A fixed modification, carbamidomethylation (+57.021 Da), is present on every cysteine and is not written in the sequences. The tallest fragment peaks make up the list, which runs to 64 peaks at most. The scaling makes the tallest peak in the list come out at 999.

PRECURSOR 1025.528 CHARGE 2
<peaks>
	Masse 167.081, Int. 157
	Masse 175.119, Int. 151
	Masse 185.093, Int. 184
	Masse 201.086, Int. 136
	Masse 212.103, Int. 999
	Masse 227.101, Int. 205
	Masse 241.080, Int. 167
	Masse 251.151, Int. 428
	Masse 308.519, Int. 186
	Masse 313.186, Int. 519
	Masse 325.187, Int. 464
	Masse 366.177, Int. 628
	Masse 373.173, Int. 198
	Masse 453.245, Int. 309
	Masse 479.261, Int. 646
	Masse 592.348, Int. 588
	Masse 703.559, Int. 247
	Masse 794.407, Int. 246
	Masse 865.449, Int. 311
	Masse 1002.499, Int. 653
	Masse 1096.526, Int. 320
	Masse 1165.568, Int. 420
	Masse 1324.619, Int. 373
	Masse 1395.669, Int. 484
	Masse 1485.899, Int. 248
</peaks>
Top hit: LHDLLSDASSGIDAPNLQAL, probability 0.90
Molecular formula: C88H144N24O32
Monoisotopic mass: 2049.0378 Da
Explained intensity: 66%
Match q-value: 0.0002
Protein: ATP-dependent RNA helicase (MMYC01_207584, A0A175VVP9)
Species: Madurella mycetomatis
Observed mass: 2049.041 Da
Assigned peaks:
internal-PN	212.103
b2	251.151
y3-H2O	313.186
internal-PNL	325.187
b3	366.177
internal-SGID	373.173
internal-PNLQ	453.245
b4	479.261
b5	592.348
b7	794.407
b8	865.449
b11	1096.526
b14	1395.669

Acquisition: The origin of the sample is Madurella mycetomatis. Sample details: strain: MM55; material: mycelia; treatment: iron limitation; time: 7 days; medium: iron-deplete yeast nitrogen base with glucose and glutamine, pH 6.5; extract: SDS lysate, FASP tryptic digest. The protein sample was treated with trypsin for digestion. Note that the data were acquired on Q Exactive with HCD fragmentation.